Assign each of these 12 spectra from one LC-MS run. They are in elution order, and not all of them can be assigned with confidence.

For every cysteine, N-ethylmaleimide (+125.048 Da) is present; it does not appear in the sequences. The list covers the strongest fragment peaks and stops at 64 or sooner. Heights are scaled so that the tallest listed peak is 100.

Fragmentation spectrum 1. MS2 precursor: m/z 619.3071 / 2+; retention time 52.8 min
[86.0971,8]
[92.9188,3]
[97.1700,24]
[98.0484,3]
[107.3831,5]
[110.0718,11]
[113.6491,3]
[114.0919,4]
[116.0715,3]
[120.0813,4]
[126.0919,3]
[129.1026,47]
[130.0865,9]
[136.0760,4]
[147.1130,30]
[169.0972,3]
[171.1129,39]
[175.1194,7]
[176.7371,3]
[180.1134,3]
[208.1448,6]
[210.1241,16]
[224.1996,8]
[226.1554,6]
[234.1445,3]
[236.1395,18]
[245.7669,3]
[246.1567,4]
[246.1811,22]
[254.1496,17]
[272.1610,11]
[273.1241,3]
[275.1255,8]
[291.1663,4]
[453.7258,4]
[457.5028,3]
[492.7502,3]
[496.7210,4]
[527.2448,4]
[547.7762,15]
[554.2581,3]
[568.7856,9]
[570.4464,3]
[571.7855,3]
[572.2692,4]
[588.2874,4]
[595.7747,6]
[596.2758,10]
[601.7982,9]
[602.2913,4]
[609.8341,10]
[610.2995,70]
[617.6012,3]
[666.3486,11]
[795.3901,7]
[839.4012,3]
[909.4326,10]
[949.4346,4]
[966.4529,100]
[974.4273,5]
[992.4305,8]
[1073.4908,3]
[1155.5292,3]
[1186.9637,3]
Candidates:
- (ac)-TKGNESGFEVK, 90%
PTMs: acetylation on the N-terminus | Chemical formula: C53H84N14O20 | Theoretical neutral mass: 1236.5986 Da | Cleavages seen: 7 of 10 | Residues the ladder does not order: S6-E9
Peak identities:
a1 116.0715
immonium F 120.0813
y1-18 129.1026
y1-17 130.0865
y1 147.1130
y2 246.1811
b2-18 254.1496
b2 272.1610
b9(2+) 496.7210
y10(2+) 547.7762
b5-18 554.2581
b5 572.2692
precursor-18(2+) 610.2995
y6 666.3486
y7 795.3901
y8 909.4326
y9-17 949.4346
y9 966.4529
b9-18 974.4273
b9 992.4305
b10-18 1073.4908

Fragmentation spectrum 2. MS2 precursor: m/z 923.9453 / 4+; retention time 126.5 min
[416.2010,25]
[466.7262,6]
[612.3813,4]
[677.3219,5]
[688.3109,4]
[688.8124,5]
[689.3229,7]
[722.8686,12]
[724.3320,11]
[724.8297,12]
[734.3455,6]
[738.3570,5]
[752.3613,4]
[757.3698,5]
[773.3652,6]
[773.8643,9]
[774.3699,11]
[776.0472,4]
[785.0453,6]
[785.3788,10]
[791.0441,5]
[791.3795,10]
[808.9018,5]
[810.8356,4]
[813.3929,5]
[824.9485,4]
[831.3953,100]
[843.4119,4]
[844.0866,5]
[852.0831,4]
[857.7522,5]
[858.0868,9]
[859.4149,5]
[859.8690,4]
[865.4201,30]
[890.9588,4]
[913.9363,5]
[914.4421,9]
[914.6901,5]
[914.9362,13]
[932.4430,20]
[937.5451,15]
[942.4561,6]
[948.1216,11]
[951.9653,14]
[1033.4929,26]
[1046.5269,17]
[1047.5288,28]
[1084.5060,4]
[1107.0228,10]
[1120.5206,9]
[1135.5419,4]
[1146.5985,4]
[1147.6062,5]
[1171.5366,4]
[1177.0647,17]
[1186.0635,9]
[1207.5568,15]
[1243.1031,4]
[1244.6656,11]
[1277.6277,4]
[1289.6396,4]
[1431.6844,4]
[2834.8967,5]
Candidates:
- TM(ox)GQIEKEAKNEQLSAQYFGTLSSTTPGGSQGGSGK via the M+2 peak, 90%
PTMs: oxidation on M2 | Chemical formula: C154H248N44O59S | Theoretical neutral mass: 3689.7479 Da | Cleavages seen: 14 of 35 | Residues the ladder does not order: T1-Q13, S15-Q17, G29-K36
Peak identities:
y10(2+) 416.2010
y11(2+) 466.7262
y8 677.3219
y9 734.3455
b19(3+) 738.3570
b13(2+) 752.3613
b20(3+) 757.3698
b21(3+) 791.0441
b21(3+) 13C 791.3795
b14(2+) 808.9018
y18(2+) 813.3929
y10 831.3953
b15-18(2+) 843.4119
b23(3+) 857.7522
b23(3+) 13C 858.0868
y11-18 914.4421
y11 932.4430
b17(2+) 951.9653
y12 1033.4929
b19(2+) 1107.0228
y13 1120.5206
b20(2+) 1135.5419
b21-18(2+) 1177.0647
b21(2+) 1186.0635
y14 1207.5568

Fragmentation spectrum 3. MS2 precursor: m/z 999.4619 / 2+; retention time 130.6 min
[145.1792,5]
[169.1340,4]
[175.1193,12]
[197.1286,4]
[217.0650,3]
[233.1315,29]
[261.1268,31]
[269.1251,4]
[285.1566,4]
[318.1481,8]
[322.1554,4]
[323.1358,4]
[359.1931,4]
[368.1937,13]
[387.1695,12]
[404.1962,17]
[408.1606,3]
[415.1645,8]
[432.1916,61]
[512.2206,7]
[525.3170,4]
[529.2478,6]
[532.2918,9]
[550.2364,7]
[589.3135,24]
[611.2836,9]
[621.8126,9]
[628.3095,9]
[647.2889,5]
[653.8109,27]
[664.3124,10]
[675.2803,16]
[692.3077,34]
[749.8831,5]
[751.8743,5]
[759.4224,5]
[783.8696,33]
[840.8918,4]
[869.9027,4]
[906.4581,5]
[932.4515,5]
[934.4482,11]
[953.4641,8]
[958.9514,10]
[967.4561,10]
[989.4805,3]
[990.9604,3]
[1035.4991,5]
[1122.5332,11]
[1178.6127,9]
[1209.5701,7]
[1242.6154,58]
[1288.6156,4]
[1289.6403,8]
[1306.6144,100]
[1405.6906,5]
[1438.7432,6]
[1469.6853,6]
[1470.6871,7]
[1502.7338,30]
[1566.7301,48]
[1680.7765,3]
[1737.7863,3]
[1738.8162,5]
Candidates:
- M(ox)LGNPYPSSEM(diox)GLGPLMR, 60%
- M(ox)LGNPYPSSEMGLGPLM(diox)R, 30%
- something else, 10%
Peak identities (first sequence):
y1 175.1193
b2-64 197.1286
a2 233.1315
b2 261.1268
int GNP 269.1251
int LGN 285.1566
b3 318.1481
b4-64 368.1937
a4 404.1962
b4-17 415.1645
b4 432.1916
b5-17 512.2206
b5 529.2478
b6-64 628.3095
y12(2+) 653.8109
a6 664.3124
b6-17 675.2803
b6 692.3077
y14(2+) 783.8696
y15(2+) 840.8918
y8 906.4581
precursor-64(2+) 967.4561
y9 1035.4991
y10 1122.5332
y11 1209.5701
y12-18 1288.6156
y12 1306.6144
y13 1469.6853
y13 13C 1470.6871
y14 1566.7301
y15 1680.7765
y16 1737.7863

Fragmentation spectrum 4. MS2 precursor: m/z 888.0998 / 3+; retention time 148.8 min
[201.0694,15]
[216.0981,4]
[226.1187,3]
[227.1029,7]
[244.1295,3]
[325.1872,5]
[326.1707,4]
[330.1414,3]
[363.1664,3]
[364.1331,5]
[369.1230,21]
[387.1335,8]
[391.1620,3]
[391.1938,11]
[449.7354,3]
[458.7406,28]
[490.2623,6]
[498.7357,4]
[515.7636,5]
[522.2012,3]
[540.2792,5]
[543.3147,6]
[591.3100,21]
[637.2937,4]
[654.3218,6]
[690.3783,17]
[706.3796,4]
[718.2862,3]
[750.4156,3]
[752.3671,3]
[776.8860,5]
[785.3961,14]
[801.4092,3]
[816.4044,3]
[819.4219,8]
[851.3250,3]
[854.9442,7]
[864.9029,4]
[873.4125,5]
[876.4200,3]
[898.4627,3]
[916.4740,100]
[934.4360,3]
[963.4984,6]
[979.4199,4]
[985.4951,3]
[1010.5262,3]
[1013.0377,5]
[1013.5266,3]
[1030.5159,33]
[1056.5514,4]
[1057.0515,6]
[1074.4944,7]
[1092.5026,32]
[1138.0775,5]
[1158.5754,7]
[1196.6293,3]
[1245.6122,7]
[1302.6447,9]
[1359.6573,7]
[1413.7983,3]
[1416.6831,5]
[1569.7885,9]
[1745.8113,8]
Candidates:
- ASCYSVDKLPLNSQNPEVTVTDR via the M+1 peak, 99%
PTMs: only the fixed ones | Chemical formula: C113H181N31O41S | Theoretical neutral mass: 2660.2752 Da | Cleavages seen: 17 of 22 | Residues the ladder does not order: A1-C3, P10-L11, T21-R23
Peak identities:
int SQ 216.0981
int PE 227.1029
int DK 244.1295
int PLN 325.1872
int PEV 326.1707
int NSQ 330.1414
b3-18 369.1230
b3 387.1335
y3 391.1938
y8-18(2+) 449.7354
y8(2+) 458.7406
y4 490.2623
y9(2+) 515.7636
int PLNSQ 540.2792
y5 591.3100
int PLNSQN 654.3218
y6 690.3783
b6-18 718.2862
b13(2+) 752.3671
y14-17(2+) 776.8860
y14(2+) 785.3961
y7-18 801.4092
y7 819.4219
b7 851.3250
b15-17(2+) 864.9029
b15(2+) 873.4125
y8-18 898.4627
y8 916.4740
y17(2+) 963.4984
b8 979.4199
y18(2+) 1013.0377
y9 1030.5159
y19(2+) 1056.5514
y19(2+) 13C 1057.0515
b9-18 1074.4944
b9 1092.5026
y20(2+) 1138.0775
y10 1158.5754
y11 1245.6122
b11 1302.6447
y12 1359.6573
b12 1416.6831
y14 1569.7885
b15 1745.8113

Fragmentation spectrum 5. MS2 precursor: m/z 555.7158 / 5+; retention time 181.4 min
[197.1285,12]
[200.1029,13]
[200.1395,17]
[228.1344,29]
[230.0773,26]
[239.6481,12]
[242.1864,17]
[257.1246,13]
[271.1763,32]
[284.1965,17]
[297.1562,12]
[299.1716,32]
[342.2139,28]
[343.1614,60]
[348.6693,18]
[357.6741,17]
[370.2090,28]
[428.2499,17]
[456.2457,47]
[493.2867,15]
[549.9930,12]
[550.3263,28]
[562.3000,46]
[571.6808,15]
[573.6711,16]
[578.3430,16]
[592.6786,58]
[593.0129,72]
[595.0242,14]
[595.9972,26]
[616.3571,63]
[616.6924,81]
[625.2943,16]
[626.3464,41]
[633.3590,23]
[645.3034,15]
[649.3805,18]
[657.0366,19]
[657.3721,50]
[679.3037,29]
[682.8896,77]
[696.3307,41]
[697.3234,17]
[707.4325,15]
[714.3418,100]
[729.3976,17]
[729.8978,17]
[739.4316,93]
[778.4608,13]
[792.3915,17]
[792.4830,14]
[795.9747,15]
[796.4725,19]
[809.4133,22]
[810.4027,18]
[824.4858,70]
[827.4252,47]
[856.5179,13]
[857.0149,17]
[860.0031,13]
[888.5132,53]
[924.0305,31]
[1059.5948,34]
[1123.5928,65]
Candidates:
- EGKVDNALVAGAGLILKPTM(ox)SLQFKR via the M+2 peak, 98%
PTMs: oxidation on M20 | Chemical formula: C123H210N34O36S | Theoretical neutral mass: 2771.5368 Da | Cleavages seen: 14 of 25 | Residues the ladder does not order: E1-A7, P18-T19, S21-L22, Q23-R26
Peak identities:
int AGA 200.1029
int VAG 228.1344
int DN 230.0773
int LK 242.1864
int AGAG 257.1246
int ALV 284.1965
b3-18 297.1562
int NAL 299.1716
b7-18(2+) 348.6693
b7(2+) 357.6741
y12(3+) 493.2867
y14(3+) 549.9930
y14(3+) 13C 550.3263
y9(2+) 562.3000
y15(3+) 573.6711
y4 578.3430
y16(3+) 592.6786
y16(3+) 13C 593.0129
y17(3+) 616.3571
b19(3+) 616.6924
b6-18 625.2943
y10(2+) 626.3464
y18(3+) 649.3805
y11(2+) 682.8896
b7-18 696.3307
y12-64(2+) 707.4325
b7 714.3418
y12(2+) 739.4316
y6 778.4608
y14-64(2+) 792.4830
y13(2+) 795.9747
y13(2+) 13C 796.4725
b8-18 809.4133
b8-17 810.4027
y14(2+) 824.4858
b8 827.4252
y16-64(2+) 856.5179
y16-64(2+) 13C 857.0149
y15(2+) 860.0031
y16(2+) 888.5132
y17(2+) 924.0305
y9-64 1059.5948
y9 1123.5928

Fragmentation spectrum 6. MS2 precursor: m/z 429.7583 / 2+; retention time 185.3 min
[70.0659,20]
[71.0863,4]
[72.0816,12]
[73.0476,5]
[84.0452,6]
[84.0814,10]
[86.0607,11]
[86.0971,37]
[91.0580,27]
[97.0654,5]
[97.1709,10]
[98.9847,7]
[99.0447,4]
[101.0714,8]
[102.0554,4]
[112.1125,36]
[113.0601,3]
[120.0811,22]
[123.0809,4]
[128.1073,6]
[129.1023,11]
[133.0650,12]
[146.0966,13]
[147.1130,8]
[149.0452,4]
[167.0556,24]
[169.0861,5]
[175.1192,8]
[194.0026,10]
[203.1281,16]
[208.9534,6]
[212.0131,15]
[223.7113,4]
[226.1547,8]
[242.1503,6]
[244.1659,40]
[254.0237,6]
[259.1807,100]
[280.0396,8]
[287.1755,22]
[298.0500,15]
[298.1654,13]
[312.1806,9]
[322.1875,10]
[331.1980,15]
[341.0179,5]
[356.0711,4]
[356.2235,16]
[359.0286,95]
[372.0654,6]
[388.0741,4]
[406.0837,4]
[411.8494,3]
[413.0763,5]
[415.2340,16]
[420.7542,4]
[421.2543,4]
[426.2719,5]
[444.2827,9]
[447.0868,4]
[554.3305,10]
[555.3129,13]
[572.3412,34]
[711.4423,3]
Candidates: no confident match

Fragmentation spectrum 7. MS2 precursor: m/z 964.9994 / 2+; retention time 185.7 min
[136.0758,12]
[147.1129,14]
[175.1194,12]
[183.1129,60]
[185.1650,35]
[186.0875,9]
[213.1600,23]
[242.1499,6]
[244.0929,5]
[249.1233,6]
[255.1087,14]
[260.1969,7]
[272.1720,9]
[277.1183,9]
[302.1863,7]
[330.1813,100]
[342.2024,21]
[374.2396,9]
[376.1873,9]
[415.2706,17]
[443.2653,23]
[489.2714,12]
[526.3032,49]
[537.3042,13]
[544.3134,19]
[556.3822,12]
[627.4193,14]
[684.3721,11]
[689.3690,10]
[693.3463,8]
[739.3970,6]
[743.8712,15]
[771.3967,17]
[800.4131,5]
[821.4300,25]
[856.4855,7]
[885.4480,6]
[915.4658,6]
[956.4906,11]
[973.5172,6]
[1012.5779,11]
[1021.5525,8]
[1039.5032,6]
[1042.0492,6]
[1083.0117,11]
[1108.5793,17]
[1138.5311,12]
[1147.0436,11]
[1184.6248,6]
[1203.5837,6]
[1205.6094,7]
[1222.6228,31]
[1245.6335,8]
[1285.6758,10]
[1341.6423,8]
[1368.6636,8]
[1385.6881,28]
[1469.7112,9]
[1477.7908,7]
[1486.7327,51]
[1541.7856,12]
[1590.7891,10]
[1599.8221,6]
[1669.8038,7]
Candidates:
- (+26)-VGFITYNSTVHFYNIK, 75%
- something else, 25%
Peak identities:
immonium Y 136.0758
y1 147.1129
b2 183.1129
y2 260.1969
a3 302.1863
b3 330.1813
y3 374.2396
a4 415.2706
b4 443.2653
b5-18 526.3032
y4 537.3042
b5 544.3134
y5 684.3721
b6-18 689.3690
y11(2+) 693.3463
y12(2+) 743.8712
y13(2+) 800.4131
precursor-17(2+) 956.4906
y8 1021.5525
y10 1222.6228
b11 1245.6335
y11-17 1368.6636
y11 1385.6881
y12-17 1469.7112
y12 1486.7327
y13 1599.8221
b14 1669.8038

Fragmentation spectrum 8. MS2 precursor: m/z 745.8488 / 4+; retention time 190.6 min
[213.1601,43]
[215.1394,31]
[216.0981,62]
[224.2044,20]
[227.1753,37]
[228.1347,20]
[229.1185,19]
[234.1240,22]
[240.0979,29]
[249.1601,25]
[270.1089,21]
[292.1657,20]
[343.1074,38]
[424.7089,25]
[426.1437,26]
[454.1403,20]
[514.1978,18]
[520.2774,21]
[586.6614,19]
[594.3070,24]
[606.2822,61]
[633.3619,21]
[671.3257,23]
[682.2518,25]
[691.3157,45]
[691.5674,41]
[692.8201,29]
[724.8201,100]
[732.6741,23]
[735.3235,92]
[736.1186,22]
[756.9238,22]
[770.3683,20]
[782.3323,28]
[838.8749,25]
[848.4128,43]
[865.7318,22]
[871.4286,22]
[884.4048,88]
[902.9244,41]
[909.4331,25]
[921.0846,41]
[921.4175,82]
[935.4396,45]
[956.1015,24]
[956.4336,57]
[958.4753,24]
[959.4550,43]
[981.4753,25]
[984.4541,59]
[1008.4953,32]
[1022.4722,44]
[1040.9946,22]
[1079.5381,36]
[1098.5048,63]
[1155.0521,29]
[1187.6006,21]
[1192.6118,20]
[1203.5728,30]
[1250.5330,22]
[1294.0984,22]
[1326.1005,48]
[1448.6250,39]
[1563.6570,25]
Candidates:
- ISQGGCIDIYKIDPTCSSLEFM(ox)HR via the M+1 peak, 98%
PTMs: oxidation on M22 | Chemical formula: C129H199N33O42S3 | Theoretical neutral mass: 2978.3613 Da | Cleavages seen: 16 of 23 | Residues the ladder does not order: S2-Q3, G4-C6, P14-T15, F21-R24
Peak identities:
int SQ 216.0981
int ID 229.1185
int YK 292.1657
int GGC 343.1074
y6(2+) 424.7089
int GCID 514.1978
int DIYK 520.2774
y4 606.2822
y5-64 671.3257
y11-64(2+) 692.8201
y11(2+) 724.8201
y17(3+) 732.6741
y5 735.3235
y18(3+) 770.3683
y12(2+) 782.3323
y13(2+) 838.8749
y6 848.4128
y21(3+) 884.4048
y14(2+) 902.9244
y7 935.4396
y23(3+) 956.1015
y23(3+) 13C 956.4336
y8-64 958.4753
y15(2+) 984.4541
y8 1022.4722
y16(2+) 1040.9946
y17(2+) 1098.5048
y18(2+) 1155.0521
y9 1250.5330
y21-64(2+) 1294.0984
y21(2+) 1326.1005
y11 1448.6250
y12 1563.6570

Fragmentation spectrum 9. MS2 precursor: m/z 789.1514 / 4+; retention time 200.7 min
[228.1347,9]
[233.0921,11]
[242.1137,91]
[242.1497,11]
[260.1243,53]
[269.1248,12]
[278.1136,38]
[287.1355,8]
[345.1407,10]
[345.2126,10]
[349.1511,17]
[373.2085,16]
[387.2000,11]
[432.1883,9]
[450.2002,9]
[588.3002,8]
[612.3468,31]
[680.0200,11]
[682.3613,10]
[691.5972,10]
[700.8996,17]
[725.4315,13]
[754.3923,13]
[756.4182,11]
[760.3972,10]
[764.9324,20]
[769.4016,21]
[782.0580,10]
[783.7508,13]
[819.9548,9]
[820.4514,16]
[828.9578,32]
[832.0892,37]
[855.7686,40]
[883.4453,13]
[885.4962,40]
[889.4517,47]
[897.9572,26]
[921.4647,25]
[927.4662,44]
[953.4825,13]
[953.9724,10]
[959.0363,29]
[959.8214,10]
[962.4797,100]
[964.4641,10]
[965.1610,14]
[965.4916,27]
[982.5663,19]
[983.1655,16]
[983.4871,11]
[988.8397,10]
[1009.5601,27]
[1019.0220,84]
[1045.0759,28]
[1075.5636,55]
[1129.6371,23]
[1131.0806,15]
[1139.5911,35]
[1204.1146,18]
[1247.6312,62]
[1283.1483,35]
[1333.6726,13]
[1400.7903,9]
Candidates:
- TSALNTASEQLIEEQERLQELSHEIQR via the M+1 peak, 99%
PTMs: none | Chemical formula: C131H218N40O50 | Theoretical neutral mass: 3151.5745 Da | Cleavages seen: 14 of 26 | Residues the ladder does not order: T1-S2, E9-Q10, E14-L18, Q19-L21, H23-R27
Peak identities:
int LN 228.1347
b3-18 242.1137
int QL 242.1497
b3 260.1243
int NTA-18 269.1248
int NTA 287.1355
int SEQ 345.1407
a4 345.2126
b4 373.2085
b6 588.3002
y5 682.3613
y12-18(2+) 760.3972
y6 769.4016
y20(3+) 832.0892
y21(3+) 855.7686
y22(3+) 889.4517
y14(2+) 897.9572
y23(3+) 927.4662
y15-18(2+) 953.4825
y15-17(2+) 953.9724
y15(2+) 962.4797
y24(3+) 965.1610
y24(3+) 13C 965.4916
y25(3+) 988.8397
y16(2+) 1019.0220
y17(2+) 1075.5636
y18-17(2+) 1131.0806
y9 1139.5911
y19(2+) 1204.1146
y20(2+) 1247.6312
y21(2+) 1283.1483
y22(2+) 1333.6726

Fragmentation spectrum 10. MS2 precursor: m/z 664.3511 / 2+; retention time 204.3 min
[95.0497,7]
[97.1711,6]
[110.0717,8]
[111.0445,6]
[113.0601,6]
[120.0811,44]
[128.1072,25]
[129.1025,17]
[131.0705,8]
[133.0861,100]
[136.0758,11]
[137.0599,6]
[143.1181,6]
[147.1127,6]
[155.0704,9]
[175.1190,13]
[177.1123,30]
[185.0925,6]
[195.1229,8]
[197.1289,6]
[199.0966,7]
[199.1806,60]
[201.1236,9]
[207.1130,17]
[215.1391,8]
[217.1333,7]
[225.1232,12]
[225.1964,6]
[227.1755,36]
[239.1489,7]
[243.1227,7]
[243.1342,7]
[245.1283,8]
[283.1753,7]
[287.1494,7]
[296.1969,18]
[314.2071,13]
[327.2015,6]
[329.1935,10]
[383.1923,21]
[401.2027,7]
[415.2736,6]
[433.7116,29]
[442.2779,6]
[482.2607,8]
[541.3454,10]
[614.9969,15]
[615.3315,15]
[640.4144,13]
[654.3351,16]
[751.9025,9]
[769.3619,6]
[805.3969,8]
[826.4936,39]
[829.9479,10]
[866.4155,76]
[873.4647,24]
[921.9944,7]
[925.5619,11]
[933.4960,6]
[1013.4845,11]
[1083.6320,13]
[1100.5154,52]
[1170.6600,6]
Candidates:
- LLSFPDNFFAR via the M+1 peak, 90%
PTMs: none | Chemical formula: C64H91N15O16 | Theoretical neutral mass: 1325.6768 Da | Cleavages seen: 6 of 10 | Residues the ladder does not order: N7-A10
Peak identities:
immonium F 120.0811
y1 175.1190
a2 199.1806
b2 227.1755
b3-18 296.1969
b3 314.2071
y7(2+) 433.7116
y5 654.3351
y6 769.3619
y7 866.4155
y8 1013.4845
y9 1100.5154

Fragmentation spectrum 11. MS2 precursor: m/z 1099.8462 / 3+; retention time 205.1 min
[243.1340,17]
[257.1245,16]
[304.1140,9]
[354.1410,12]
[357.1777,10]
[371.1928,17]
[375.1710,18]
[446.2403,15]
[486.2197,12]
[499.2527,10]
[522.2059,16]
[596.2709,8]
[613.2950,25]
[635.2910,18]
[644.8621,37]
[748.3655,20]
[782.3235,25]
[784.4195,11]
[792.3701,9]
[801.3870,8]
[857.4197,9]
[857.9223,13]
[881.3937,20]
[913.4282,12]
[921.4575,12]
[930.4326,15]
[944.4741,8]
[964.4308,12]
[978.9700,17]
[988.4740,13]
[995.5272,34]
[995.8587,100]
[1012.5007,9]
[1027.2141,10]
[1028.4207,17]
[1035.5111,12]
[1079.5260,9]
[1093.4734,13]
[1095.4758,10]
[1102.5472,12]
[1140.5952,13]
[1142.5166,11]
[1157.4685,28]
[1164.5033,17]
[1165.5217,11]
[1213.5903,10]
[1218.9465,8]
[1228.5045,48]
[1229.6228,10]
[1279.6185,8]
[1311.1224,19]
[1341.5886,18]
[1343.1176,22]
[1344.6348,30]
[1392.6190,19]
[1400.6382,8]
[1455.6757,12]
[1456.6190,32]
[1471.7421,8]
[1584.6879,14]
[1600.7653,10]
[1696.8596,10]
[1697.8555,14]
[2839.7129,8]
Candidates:
- LEQQNPGYKPNTTELQDLAEMVM(diox)LM(ox)CK, 50%
- LEQQNPGYKPNTTELQDLAEM(ox)VMLM(diox)CK, 25%
- LEQQNPGYKPNTTELQDLAEM(ox)VM(diox)LMCK, 10%
Peak identities (first sequence):
b2 243.1340
int LQD 357.1777
b3 371.1928
y2 375.1710
int PGYK 446.2403
int ELQD 486.2197
b4 499.2527
y3 522.2059
b5-17 596.2709
b5 613.2950
y4 635.2910
b14-17(2+) 792.3701
b15(2+) 857.4197
b15(2+) 13C 857.9223
b16(2+) 921.4575
b8 930.4326
y15(2+) 964.4308
b17(2+) 978.9700
y7 1028.4207
b18(2+) 1035.5111
y8-64 1093.4734
y8 1157.4685
y9-64 1164.5033
y9 1228.5045
y22-64(2+) 1311.1224
y10 1341.5886
y22(2+) 1343.1176
y11-64 1392.6190
y11 1456.6190
y12 1584.6879
b14 1600.7653

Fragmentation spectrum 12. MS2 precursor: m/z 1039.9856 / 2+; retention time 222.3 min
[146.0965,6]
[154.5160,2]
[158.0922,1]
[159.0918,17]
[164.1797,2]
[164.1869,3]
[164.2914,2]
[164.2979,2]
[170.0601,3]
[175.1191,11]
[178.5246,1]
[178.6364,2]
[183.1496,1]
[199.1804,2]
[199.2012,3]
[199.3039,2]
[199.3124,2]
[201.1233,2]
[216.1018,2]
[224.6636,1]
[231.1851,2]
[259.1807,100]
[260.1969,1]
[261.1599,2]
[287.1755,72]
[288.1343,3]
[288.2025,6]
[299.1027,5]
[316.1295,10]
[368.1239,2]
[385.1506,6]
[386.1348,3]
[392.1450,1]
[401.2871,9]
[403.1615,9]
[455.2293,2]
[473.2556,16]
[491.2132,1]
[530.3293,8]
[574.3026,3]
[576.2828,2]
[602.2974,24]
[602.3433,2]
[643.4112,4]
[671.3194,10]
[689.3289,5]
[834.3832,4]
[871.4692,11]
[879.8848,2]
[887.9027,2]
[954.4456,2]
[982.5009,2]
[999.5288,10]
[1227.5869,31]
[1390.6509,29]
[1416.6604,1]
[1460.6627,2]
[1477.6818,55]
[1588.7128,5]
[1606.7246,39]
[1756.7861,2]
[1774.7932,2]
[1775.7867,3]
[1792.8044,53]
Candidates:
- (+26)-FLWESYCQCLELLR, 80%
- something else, 20%
Peak identities:
a1 146.0965
y1-17 158.0922
immonium W 159.0918
y1 175.1191
a2 259.1807
b2 287.1755
int WE-28 288.1343
y2 288.2025
int WE 316.1295
int WES-18 385.1506
y3 401.2871
int WES 403.1615
b3 473.2556
y4 530.3293
a4 574.3026
b4 602.2974
y5 643.4112
b5-18 671.3194
b5 689.3289
b6-18 834.3832
y6 871.4692
y12-18(2+) 887.9027
y7-17 982.5009
y7 999.5288
y8 1227.5869
y9 1390.6509
y10-17 1460.6627
y10 1477.6818
y11-18 1588.7128
y11 1606.7246
y12-18 1774.7932
y12-17 1775.7867
y12 1792.8044

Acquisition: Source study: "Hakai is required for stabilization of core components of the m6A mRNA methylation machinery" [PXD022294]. This one is from Drosophila melanogaster. The sample: strain: S2R+; material: cells; genotype: control knockdown (lacZ dsRNA). The protease used was trypsin. The instrument was Q Exactive Plus, and the fragmentation method was HCD.